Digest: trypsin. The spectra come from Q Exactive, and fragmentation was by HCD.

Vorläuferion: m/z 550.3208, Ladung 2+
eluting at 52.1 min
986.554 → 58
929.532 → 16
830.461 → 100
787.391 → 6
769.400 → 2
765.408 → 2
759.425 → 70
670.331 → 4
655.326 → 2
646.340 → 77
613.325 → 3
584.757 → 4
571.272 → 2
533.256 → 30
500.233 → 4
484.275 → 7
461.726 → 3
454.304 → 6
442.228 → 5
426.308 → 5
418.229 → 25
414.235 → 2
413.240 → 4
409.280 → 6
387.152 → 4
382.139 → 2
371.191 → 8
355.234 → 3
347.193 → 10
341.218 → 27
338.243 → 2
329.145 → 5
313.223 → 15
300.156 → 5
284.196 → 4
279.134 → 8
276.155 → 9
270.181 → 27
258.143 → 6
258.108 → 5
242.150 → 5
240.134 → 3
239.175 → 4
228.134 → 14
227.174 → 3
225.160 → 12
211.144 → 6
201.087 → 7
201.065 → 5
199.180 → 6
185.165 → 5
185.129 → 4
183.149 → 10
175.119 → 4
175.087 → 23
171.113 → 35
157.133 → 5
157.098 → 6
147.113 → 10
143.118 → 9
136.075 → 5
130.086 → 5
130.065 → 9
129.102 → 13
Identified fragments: 830.461 -> y8 | 646.340 -> y6 | 759.425 -> y7 | 986.554 -> y10 | 171.113 -> b2 | 533.256 -> y5 | 270.181 -> b3 | 341.218 -> b4 | 418.229 -> y4 | 929.532 -> y9 | 313.223 -> a4 | 228.134 -> GVA internal | 129.102 -> y1-H2O | 347.193 -> y3 | 147.113 -> y1 | 143.118 -> a2 | 276.155 -> y2 | 371.191 -> IDAA internal | 201.087 -> AE internal | 157.098 -> GV internal | 258.143 -> y2-H2O | 199.180 -> II-CO internal | 454.304 -> b5 | 157.133 -> AI-CO internal | 258.108 -> DAA internal | 426.308 -> a5 | 300.156 -> IDA internal | 130.086 -> y1-NH3 | 185.129 -> AI internal | 413.240 -> AIID internal | 284.196 -> VAI internal | 387.152 -> DAAE internal | 227.174 -> II internal
Peptide: IGVAIIDAAEK, probability 0.99
Modifications: none; Calculated monoisotopic mass: 1098.6285 Da; Matched intensity: 79%; Cleavages seen: 10 of 10; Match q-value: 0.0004; Observed mass: 1098.627 Da